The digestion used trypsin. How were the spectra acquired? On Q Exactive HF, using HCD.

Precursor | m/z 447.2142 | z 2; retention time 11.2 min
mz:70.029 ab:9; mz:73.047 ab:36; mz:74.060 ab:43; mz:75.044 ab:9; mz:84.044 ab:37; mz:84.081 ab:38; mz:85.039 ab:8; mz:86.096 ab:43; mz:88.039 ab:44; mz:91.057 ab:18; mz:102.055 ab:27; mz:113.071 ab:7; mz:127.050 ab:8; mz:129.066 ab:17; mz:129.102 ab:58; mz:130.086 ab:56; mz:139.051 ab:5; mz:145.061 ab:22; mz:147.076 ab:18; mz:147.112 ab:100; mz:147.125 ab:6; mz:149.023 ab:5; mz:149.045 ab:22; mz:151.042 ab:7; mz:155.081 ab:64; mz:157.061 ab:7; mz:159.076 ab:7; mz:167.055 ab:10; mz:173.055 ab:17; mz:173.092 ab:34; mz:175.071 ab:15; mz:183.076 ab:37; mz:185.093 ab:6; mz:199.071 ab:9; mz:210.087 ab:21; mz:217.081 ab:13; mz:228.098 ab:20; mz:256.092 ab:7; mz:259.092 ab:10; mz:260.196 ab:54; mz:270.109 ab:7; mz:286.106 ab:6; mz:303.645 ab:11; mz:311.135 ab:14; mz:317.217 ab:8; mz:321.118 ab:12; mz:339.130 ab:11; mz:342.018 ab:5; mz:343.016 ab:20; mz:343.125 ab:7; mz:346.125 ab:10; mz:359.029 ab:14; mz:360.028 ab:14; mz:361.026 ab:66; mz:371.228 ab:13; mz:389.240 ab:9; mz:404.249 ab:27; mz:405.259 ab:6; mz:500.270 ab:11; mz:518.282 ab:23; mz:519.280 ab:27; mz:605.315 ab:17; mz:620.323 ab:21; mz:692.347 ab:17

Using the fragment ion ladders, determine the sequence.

The neutral mass is 892.414 Da for the 2+ precursor at m/z 447.2142.

From the C-terminus, the y series, with water plus one proton (19.018) as its origin:
y1 147.112: +128.094 = K
y2 260.196: +113.084 = L/I
y3 317.217: +57.021 = G
y4 404.249: +87.032 = S
y5 519.280: +115.031 = D
y6 620.323: +101.043 = T
From the end of the y ladder to the whole peptide (MH+): 273.10 = a gap that could be C(+57.02) + L/I, or S + W

Reading, N- to C-terminus: [273.10]TDSGLK (unresolved stretches are given as masses). L = Leu or Ile.

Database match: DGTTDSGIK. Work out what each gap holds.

DGT weighs 273.096, for the gap of 273.10.
Total: 892.414 Da calculated, 892.414 Da from the precursor.

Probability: 0.99
Ions assigned: 74.060 imm T; 84.081 imm K-NH3; 86.096 imm L/I; 88.039 a1+; 129.102 y1-H2O+; 130.086 y1-NH3+; 145.061 a2+; 147.112 y1+; 173.055 b2+; 256.092 b3-H2O+; 260.196 y2+; 317.217 y3+; 404.249 y4+; 519.280 y5+; 620.323 y6+